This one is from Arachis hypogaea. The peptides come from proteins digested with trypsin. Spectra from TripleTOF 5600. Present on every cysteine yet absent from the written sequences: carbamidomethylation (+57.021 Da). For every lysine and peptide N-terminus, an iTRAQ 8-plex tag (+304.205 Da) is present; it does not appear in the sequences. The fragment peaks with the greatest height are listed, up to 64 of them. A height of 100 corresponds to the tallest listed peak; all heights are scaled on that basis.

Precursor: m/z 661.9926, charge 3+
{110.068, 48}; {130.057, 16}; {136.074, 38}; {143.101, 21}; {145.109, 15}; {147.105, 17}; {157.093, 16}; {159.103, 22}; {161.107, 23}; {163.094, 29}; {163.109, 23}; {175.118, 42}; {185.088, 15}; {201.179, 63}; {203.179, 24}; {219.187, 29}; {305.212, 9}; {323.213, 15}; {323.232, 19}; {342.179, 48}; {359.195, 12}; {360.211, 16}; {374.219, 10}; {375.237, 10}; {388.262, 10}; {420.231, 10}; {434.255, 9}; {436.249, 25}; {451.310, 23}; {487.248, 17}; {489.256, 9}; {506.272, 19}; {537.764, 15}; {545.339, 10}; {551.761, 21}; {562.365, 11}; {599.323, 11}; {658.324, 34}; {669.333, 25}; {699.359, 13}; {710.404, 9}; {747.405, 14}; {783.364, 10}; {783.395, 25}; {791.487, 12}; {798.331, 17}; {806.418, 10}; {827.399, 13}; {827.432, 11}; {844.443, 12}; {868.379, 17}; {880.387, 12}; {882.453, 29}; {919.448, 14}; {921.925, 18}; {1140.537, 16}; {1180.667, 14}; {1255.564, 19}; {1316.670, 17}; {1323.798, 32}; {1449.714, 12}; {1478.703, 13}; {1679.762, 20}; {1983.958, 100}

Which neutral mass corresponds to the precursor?
Neutral mass = 3 × (m/z − 1.00728) = 1982.956 Da.

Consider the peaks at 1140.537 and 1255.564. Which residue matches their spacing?
Measured gap 115.027 versus residue mass 115.027: a match to aspartate (D).

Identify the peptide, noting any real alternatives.
* MHRDEEVNYFPSR (prob. 99%)

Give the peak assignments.
136.074 -> imm(Y), 175.118 -> y1, 305.212 -> whole tag, 342.179 -> y3-NH3, 436.249 -> b1, 487.248 -> b5++, 506.272 -> y4, 551.761 -> b6++, 658.324 -> b8++, 669.333 -> y5, 783.364 -> y6, 827.399 -> b4-NH3, 844.443 -> b4, 882.453 -> y7, 1140.537 -> y9, 1255.564 -> y10, 1478.703 -> b9, 1983.958 -> p

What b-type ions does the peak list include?
b1, b4, b5, b6, b8 and b9.

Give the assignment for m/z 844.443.
For m/z 844.443, the assignment is b4: the first 4 residues (MHRD), charge 1+.

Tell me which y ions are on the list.
y1, y4, y5, y6, y7, y9 and y10.